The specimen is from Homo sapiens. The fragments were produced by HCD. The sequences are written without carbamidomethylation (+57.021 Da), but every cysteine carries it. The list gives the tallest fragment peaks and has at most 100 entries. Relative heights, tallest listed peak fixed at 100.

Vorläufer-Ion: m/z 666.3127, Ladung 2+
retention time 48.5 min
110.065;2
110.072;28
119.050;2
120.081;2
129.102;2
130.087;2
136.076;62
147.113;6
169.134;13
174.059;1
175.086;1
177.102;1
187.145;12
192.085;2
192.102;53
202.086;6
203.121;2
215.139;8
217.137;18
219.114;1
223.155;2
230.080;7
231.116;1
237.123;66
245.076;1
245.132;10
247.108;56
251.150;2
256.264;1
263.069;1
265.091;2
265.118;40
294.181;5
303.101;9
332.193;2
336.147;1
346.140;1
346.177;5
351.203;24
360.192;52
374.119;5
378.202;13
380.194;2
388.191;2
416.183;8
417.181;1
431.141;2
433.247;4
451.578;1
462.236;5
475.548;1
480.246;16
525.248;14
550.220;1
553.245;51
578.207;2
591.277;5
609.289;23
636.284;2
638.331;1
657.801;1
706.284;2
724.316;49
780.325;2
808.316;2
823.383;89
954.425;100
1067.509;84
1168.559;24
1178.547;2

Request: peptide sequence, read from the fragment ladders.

The precursor at m/z 666.3127, charge 2+, has a neutral mass of 1330.611 Da.

The y ladder begins at 19.018 (water plus a proton) and is read from the C-terminus:
y1 147.113: +128.095 = K
y2 294.181: +147.068 = F
y3 351.203: +57.022 = G
y4 480.246: +129.043 = E
y5 609.289: +129.043 = E
y6 724.316: +115.027 = D
y7 823.383: +99.067 = V
y8 954.425: +131.042 = M
y9 1067.509: +113.084 = L/I
y10 1168.559: +101.050 = T
Whole peptide (MH+) minus the last y ion: 163.06 = Y

The b ions, taken from the N-terminus, build up from a proton (1.007):
b2 265.118: +264.111 = perhaps T + Y (order unknown)
b3 378.202: +113.084 = L/I

The matched peptide is YTLMVDEEGFK, calculated mass 1330.612 Da. Telling L from I takes more than these masses.

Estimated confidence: high, 99%
Fragment matches:
- 147.113: y1
- 294.181: y2
- 351.203: y3
- 480.246: y4
- 609.289: y5
- 724.316: y6
- 823.383: y7
- 954.425: y8
- 1067.509: y9
- 1168.559: y10
- 265.118: b2
- 378.202: b3
- 129.102: y1-H2O
- 130.087: y1-NH3
- 462.236: y4-H2O
- 591.277: y5-H2O
- 525.248: y9-H2O++
- 247.108: b2-H2O
- 360.192: b3-H2O
- 237.123: a2
- 657.801: precursor-NH3++
- 187.145: int(TL-CO)
- 203.121: int(MV-CO)
- 215.139: int(TL)
- 217.137: int(LM-CO)
- 231.116: int(MV)
- 245.076: int(DE)
- 245.132: int(LM)
- 346.177: int(TLM)
- 374.119: int(DEE)
- 431.141: int(DEEG)
- 120.081: immonium F
- 136.076: immonium Y